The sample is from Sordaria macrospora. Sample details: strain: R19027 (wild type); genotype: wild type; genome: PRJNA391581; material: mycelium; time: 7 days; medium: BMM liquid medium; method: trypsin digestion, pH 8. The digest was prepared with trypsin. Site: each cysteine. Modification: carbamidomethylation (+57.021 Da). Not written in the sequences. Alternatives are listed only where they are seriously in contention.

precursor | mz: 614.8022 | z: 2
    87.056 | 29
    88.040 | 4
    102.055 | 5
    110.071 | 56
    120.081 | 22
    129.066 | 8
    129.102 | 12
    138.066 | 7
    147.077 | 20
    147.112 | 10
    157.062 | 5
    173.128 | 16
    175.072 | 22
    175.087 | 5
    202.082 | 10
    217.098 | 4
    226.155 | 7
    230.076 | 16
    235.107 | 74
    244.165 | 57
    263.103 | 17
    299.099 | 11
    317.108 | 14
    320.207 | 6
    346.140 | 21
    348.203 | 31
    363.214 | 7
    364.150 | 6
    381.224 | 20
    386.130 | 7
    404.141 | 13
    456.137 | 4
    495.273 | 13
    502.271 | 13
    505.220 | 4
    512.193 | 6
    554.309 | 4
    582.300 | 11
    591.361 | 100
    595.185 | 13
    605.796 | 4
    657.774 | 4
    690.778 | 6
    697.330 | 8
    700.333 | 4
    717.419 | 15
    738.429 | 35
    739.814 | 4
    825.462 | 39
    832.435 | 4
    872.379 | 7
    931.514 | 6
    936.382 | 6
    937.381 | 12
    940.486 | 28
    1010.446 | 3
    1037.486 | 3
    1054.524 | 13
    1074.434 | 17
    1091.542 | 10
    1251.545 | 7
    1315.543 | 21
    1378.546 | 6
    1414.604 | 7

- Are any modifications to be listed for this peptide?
  Negative.

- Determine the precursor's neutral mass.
  Subtract 1.00728 from the m/z and multiply the result by 2: 1227.590 Da.

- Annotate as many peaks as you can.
  y1 +K (147.112), y2 +P (244.165), y3 +H (381.224), y5 +PL (591.361), y6 +F (738.429), y7 +S (825.462), y8 +D (940.486), y9 +N (1054.524), b2 +SS (175.072), b4 +ND (404.141), y1-H2O (129.102), y2-H2O (226.155), y3-H2O (363.214), b2-H2O (157.062), b4-H2O (386.130), a2 (147.077), precursor-H2O++ (605.796), internal SN (202.082), internal SF-H2O (217.098), internal ND (230.076), internal SF (235.107), internal SND-H2O (299.099), internal SND (317.108), internal PLH (348.203), internal FPLH (495.273), Imm-N (87.056), Imm-D (88.040), Imm-H (110.071), Imm-F (120.081)

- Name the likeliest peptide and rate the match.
  SSNDSFPLHPK
Probability correct: 0.99
Apparently also in the isolation window: DFTVSAM(+15.99)HGDM(+15.99)DQAQR, charge 3, m/z 614.26; its peaks: b2 (263.103), b3 (364.150), y4 (502.271), y8 (936.382), y12 (1378.546)